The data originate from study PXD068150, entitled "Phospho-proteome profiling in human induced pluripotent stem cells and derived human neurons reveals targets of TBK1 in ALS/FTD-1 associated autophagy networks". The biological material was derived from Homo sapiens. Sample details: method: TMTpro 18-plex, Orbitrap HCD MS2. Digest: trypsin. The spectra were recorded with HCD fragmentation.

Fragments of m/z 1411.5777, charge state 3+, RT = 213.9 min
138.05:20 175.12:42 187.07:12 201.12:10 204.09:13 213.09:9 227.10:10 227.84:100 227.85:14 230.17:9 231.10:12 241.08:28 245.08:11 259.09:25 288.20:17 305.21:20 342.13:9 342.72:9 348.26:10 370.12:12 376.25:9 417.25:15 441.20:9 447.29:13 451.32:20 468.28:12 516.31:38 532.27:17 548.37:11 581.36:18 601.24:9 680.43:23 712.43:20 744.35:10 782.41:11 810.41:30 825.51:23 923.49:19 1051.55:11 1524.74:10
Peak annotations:
175.12	y(1)
288.20	y(2)
417.25	y(3)
532.27	y(4)
376.25	b(1)
447.29	b(2)
810.41	b(5)
923.49	b(6)
1051.55	b(7)
744.35	y(6)-H3PO4
516.31	b(3)-H3PO4
712.43	b(5)-H3PO4
825.51	b(6)-H3PO4
348.26	a(1)
782.41	a(5)
305.21	whole tag
Rank 1: [+304.2071]-AAS[+79.9663]PVLQEDIDIEGVQSEGQDNGAEDS[+79.9663]GDT[+79.9663]EDELR [low, 50%] / [+304.2071]-AAS[+79.9663]PVLQEDIDIEGVQS[+79.9663]EGQDNGAEDSGDT[+79.9663]EDELR [very low, 35%] / [+304.2071]-AAS[+79.9663]PVLQEDIDIEGVQS[+79.9663]EGQDNGAEDS[+79.9663]GDTEDELR [very low, 5%]
These differ only in where the modification sits.
Species: Homo sapiens